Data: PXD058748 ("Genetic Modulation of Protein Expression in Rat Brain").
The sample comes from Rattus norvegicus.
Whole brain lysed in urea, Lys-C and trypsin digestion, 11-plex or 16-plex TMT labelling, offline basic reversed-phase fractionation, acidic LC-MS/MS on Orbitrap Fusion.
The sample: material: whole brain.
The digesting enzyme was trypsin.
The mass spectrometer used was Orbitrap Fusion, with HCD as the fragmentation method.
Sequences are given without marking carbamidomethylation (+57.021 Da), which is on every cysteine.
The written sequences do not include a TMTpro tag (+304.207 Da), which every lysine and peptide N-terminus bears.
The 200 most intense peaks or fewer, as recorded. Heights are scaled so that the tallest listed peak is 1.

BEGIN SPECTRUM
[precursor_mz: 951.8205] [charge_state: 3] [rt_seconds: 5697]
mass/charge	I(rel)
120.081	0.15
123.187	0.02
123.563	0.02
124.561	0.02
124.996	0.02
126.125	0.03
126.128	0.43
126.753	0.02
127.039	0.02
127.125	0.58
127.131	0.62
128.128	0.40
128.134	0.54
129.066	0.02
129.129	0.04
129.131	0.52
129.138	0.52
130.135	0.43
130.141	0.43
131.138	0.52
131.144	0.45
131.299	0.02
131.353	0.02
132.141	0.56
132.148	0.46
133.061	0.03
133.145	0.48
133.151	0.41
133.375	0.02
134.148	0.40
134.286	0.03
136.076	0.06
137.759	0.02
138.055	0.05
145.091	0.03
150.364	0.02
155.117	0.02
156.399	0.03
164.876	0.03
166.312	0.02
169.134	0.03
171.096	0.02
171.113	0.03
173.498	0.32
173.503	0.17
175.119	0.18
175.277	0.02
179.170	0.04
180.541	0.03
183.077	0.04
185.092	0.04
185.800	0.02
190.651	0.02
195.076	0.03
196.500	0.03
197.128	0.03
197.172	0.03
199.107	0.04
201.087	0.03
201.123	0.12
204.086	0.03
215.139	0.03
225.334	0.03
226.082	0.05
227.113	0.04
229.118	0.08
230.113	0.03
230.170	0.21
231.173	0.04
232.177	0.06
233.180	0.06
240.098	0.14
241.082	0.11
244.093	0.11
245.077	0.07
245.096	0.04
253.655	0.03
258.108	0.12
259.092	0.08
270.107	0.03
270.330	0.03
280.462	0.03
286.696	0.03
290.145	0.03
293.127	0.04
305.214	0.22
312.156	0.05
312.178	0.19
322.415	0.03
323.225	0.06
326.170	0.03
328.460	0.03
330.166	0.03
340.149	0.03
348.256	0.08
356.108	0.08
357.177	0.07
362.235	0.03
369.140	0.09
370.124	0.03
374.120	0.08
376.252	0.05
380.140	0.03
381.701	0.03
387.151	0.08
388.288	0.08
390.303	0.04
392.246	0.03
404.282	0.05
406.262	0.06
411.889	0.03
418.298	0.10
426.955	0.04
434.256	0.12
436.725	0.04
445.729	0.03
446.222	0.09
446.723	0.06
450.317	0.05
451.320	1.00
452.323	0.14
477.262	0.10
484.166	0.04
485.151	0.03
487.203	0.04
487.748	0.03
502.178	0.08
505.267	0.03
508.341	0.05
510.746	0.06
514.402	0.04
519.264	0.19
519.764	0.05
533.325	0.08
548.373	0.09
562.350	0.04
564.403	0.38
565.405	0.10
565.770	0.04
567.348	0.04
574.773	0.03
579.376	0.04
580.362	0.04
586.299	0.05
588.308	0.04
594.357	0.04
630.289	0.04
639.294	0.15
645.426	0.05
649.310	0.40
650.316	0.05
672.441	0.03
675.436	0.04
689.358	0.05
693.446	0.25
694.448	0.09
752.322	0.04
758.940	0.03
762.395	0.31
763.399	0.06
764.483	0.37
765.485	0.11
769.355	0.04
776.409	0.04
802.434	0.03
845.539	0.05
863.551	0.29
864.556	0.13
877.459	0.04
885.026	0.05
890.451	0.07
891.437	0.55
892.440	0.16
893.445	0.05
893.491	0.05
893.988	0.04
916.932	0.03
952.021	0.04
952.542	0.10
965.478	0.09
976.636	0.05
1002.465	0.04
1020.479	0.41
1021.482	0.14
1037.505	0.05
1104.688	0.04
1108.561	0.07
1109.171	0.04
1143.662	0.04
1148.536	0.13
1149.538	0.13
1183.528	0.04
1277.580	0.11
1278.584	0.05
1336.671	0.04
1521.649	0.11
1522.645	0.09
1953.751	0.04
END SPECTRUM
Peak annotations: 451.320: y1 | 564.403: y2 | 693.446: y3 | 764.483: y4 | 863.551: y5 | 976.636: y6 | 1104.688: y7 | 362.235: b1 | 477.262: b2 | 649.310: b4 | 762.395: b5 | 891.437: b6 | 1020.479: b7 | 1148.536: b8 | 1277.580: b9 | 1521.649: b11 | 675.436: y3-H2O | 845.539: y5-H2O | 1002.465: b7-H2O | 171.113: int VA | 183.077: int AE-H2O | 201.087: int AE | 201.123: int DL-CO | 229.118: int DL | 230.113: int EQ-CO | 240.098: int EQ-H2O | 241.082: int EE-H2O | 244.093: int DQ | 245.077: int ED | 258.108: int EQ | 259.092: int EE | 356.108: int EED-H2O | 357.177: int IDQ | 369.140: int EEQ-H2O | 374.120: int EED | 387.151: int EEQ | 487.203: int DLEE | 502.178: int QEED | 305.214: whole tag | 126.125: tag reporter | 126.128: tag reporter | 127.125: tag reporter | 127.131: tag reporter | 128.128: tag reporter | 128.134: tag reporter | 129.129: tag reporter | 129.131: tag reporter | 129.138: tag reporter | 130.135: tag reporter | 130.141: tag reporter | 131.138: tag reporter | 131.144: tag reporter | 132.141: tag reporter | 132.148: tag reporter | 133.145: tag reporter | 133.151: tag reporter | 134.148: tag reporter | 245.096: int DQ 13C | 452.323: y1 13C | 565.405: y2 13C | 650.316: b4 13C | 694.448: y3 13C | 763.399: b5 13C | 765.485: y4 13C | 864.556: y5 13C | 892.440: b6 13C | 893.445: b6 13C2 | 1021.482: b7 13C | 1149.538: b8 13C | 1278.584: b9 13C | 1522.645: b11 13C
First choice: GDGDLEEQEEDIDQIVAEIK, probability 0.99
Modified residues: only the fixed ones
Chemical formula: C109[13C]14H199N25[15N]4O47
Error: -1.0 ppm
Backbone bonds with an ion: 16 of 19
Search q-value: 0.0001
Protein's organism: Rattus norvegicus
Measured neutral mass: 2852.440 Da
Stretches of unproven order: G3-D4, E10-D11, I12-D13
Further peaks fit a co-eluting peptide: EVNENFAIDLIAQQPVNEVDHR, charge 3, m/z 952.15; its peaks: 175.119: y1 | 312.178: y2 | 533.325: b2 | 769.355: y6 | 776.409: b4 | 890.451: b5 | 965.478: y8 | 1108.561: b7 | 1336.671: b9